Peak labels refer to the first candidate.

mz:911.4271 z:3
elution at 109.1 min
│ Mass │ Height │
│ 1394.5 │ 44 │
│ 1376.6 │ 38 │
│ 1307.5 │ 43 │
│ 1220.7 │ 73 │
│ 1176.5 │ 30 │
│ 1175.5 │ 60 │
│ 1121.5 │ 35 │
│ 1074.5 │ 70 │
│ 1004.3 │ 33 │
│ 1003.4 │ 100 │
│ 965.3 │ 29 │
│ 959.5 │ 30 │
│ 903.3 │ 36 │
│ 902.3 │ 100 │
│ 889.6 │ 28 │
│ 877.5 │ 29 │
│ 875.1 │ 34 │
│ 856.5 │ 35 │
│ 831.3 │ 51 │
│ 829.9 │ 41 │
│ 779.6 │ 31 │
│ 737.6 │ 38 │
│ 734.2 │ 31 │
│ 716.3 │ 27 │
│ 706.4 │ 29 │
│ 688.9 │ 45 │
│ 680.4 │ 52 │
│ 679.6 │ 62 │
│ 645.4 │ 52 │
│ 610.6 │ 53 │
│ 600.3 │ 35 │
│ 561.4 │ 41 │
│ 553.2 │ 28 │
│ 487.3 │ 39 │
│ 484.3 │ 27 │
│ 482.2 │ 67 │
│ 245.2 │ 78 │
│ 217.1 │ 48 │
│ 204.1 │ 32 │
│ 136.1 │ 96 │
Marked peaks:
136.1  immonium Y
204.1  y2
217.1  a2
245.2  b2
482.2  y4
487.3  b4
553.2  y5
561.4  b10²⁺
600.3  b5
645.4  b12-H2O²⁺
716.3  y6
779.6  b14²⁺
829.9  b15²⁺
831.3  y7
902.3  y8
903.3  y8 isotope
1003.4  y9
1004.3  y9 isotope
1074.5  y10
1121.5  b10
1175.5  y11
1176.5  y11 isotope
1220.7  b11
1307.5  b12
1394.5  b13
Top candidate: [+26.0157]-FAIEIHPTGEVSSYTATADYAYDGK
Estimated confidence: 0.50
Observed mass: 2731.259 Da

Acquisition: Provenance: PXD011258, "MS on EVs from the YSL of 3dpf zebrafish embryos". The sample was sourced from Danio rerio. Sample details: material: extracellular vesicles. Proteins were cut into peptides with trypsin. Precursors were fragmented using HCD; instrument: LTQ Orbitrap. Expect fragment mass errors of up to 0.5 m/z.